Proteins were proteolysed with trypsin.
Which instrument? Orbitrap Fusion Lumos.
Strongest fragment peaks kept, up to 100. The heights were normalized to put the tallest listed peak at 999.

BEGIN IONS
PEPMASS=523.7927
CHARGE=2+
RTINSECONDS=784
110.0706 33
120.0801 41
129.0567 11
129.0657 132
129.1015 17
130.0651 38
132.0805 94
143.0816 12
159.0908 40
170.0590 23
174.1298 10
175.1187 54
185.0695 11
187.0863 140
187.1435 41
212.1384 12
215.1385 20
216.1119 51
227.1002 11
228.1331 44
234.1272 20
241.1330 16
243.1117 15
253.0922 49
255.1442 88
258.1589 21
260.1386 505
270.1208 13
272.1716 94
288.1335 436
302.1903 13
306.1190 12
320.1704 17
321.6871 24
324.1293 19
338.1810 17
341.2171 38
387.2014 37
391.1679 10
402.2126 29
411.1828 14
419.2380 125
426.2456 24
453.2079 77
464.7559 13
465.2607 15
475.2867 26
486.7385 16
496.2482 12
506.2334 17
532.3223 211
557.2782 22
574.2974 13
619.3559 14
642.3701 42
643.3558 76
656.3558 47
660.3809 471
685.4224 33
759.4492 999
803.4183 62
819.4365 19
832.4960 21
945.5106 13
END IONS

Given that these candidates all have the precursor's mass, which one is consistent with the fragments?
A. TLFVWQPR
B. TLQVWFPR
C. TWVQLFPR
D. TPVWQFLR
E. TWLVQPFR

TWVQLFPR, listed as C.

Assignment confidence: secure
Fragment assignments: 175.1187 -> y1, 272.1716 -> y2, 419.2380 -> y3, 532.3223 -> y4, 660.3809 -> y5, 759.4492 -> y6, 288.1335 -> b2, 387.2014 -> b3, 255.1442 -> y2-NH3, 402.2126 -> y3-NH3, 643.3558 -> y5-NH3, 464.7559 -> y7-NH3^2+, 270.1208 -> b2-H2O, 260.1386 -> a2, 228.1331 -> internal VQ, 341.2171 -> internal VQL, 120.0801 -> imm F, 159.0908 -> imm W